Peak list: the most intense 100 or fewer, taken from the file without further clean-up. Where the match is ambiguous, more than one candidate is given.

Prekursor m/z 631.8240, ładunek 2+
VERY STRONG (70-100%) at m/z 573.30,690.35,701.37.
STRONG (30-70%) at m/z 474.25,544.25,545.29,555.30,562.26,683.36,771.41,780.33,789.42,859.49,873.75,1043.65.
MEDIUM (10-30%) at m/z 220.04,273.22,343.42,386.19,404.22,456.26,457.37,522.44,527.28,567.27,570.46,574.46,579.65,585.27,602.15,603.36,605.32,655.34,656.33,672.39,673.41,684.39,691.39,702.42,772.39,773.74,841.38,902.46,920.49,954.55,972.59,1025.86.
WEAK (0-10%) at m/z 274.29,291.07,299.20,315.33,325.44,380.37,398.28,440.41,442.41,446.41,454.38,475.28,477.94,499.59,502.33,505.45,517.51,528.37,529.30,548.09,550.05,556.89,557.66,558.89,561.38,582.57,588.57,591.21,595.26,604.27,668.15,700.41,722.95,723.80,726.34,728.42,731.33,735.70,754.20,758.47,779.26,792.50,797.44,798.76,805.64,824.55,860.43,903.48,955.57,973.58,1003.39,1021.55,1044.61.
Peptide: AGLTMVQGTLANS
Match confidence: 99%
Molecular formula: C52H91N15O19S | Precursor error: -0.2 ppm | Share of listed intensity explained: 51% | Cleavages seen: 9 of 12 | Organism: Schizosaccharomyces pombe | Order taken from the database: A1-L3, N12-S13
What each peak is: y2 +NS at 220.04; y3 +A at 291.07; y4 +L at 404.22; y6 +GT at 562.26; y7 +Q at 690.35; y8 +V at 789.42; y9 +M at 920.49; y10 +T at 1021.55; b5 at 474.25; b6 +V at 573.30; b7 +Q at 701.37; b8 +G at 758.47; b9 +T at 859.49; b10 +L at 972.59; b11 +A at 1043.65; y4-H2O at 386.19; y7-H2O at 672.39; y9-H2O at 902.46; b5-H2O at 456.26; b6-H2O at 555.30; b7-H2O at 683.36; b9-H2O at 841.38; b10-H2O at 954.55; b5 13C at 475.28; b6 13C at 574.46; y7 13C at 691.39; b7 13C at 702.42; b9 13C at 860.43; b10 13C at 973.58; b11 13C at 1044.61

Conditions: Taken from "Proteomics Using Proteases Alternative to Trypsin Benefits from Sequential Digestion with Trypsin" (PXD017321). The sample derives from Schizosaccharomyces pombe OY26. Conditions of this sample: strain: oy26; material: whole cell lysate; extract: in-gel digest with GluC. Proteolysis was carried out with Glu-C. Note that the data were acquired on LTQ Orbitrap Elite with CID fragmentation. Fragment tolerance: 0.5 m/z.